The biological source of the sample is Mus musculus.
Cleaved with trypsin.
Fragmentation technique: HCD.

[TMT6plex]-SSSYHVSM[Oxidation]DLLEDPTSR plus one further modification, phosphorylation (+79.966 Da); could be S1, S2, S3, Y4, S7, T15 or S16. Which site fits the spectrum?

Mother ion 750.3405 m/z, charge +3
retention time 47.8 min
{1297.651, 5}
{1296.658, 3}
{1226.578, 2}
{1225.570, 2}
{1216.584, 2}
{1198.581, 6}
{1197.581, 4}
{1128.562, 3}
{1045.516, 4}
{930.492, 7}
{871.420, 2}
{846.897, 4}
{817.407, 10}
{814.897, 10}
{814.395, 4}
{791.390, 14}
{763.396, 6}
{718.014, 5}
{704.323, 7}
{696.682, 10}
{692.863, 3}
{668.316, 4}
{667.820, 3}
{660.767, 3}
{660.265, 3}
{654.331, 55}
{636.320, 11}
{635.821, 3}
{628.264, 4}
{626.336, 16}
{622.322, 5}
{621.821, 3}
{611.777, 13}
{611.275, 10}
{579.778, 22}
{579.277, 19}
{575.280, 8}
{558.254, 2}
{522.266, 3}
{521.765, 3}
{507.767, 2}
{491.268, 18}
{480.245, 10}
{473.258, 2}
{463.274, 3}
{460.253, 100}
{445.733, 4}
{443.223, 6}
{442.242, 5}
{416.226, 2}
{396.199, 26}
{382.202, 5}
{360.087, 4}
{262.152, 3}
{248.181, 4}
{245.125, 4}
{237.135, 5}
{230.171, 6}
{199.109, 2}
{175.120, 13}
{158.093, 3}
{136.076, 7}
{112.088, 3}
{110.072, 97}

There is a fit between b5++ at 396.199, b4 at 654.331 and b5 at 791.390 and S7, and none between b5++ at 396.199, b4 at 654.331 and b5 at 791.390 and Y4. Modification at S7 explains b5++ at 396.199, b3 at 491.268 and b4 at 654.331; modification at S3 does not. The site that agrees with b5++ at 396.199, b3 at 491.268 and b4 at 654.331 is S7 and not S2. Position of the modification: S7. Written out: [TMT6plex]-SSSYHVS[Phospho]M[Oxidation]DLLEDPTSR.

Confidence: very strong
Fragment annotation: 110.072 immonium H, 112.088 immonium R-NH3, 136.076 immonium Y, 158.093 y1-NH3, 175.120 y1, 199.109 internal PT, 230.171 tag ion, 237.135 internal HV, 245.125 y2-NH3, 262.152 y2, 396.199 b5++, 442.242 y4-H2O, 443.223 y4-NH3, 445.733 b6++, 460.253 y4, 463.274 a3, 473.258 b3-H2O, 480.245 b7-H3PO4++, 491.268 b3, 558.254 y5-NH3, 575.280 y5, 611.275 b9-H3PO4++, 611.777 b9-H3PO4++ M+1, 626.336 a4, 636.320 b4-H2O, 654.331 b4, 660.265 b9++, 660.767 b9++ M+1, 667.820 b10-H3PO4++, 668.316 b10-H3PO4++ M+1, 704.323 y6, 763.396 a5, 791.390 b5, 817.407 y7, 930.492 y8, 1045.516 y9, 1128.562 y10-CH4SO